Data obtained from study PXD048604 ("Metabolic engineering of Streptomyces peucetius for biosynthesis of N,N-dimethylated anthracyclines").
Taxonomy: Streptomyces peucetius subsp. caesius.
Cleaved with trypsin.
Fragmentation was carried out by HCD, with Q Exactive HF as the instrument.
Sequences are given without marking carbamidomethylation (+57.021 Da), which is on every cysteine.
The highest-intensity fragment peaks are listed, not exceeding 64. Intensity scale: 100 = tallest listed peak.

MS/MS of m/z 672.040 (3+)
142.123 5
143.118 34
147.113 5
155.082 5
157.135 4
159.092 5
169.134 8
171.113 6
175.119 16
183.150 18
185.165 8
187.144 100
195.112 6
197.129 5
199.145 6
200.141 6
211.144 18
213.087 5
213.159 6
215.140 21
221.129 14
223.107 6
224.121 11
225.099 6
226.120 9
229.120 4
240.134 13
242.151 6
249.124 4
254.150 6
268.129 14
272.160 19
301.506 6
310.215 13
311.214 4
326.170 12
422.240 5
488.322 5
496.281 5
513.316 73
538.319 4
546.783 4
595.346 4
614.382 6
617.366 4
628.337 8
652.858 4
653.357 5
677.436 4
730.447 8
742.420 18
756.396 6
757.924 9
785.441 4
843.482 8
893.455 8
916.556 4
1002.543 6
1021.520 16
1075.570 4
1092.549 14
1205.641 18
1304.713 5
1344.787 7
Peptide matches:
#1 TLGLDPLVLAGAHQDPQIR (0.99)
PTMs: none | Molecular formula: C89H148N26O27 | Backbone bonds with an ion: 12 of 18 | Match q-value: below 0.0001 | Neutral mass: 2013.098 Da
Fragment ions: 175.119: y1+ +R, 513.316: y4+ +PQI, 628.337: y5+ +D, 756.396: y6+ +Q, 893.455: y7+ +H, 1021.520: y9+ +GA, 1092.549: y10+ +A, 546.783: y10++, 1205.641: y11+ +L, 1304.713: y12+ +V, 652.858: y12++, 757.924: y14++ +PL, 215.140: b2+ +TL, 272.160: b3+ +G, 496.281: y4-NH3+, 197.129: b2-H2O+, 254.150: b3-H2O+, 187.144: a2+, 143.118: int LG-CO, 171.113: int LG, 183.150: int PL-CO, 185.165: int LV-CO, 211.144: int PL, 213.087: int DP, 213.159: int LV, 226.120: int PQ, 229.120: int LD, 242.151: int QI, 310.215: int PLV, 326.170: int LDP, 653.357: y12++ isotope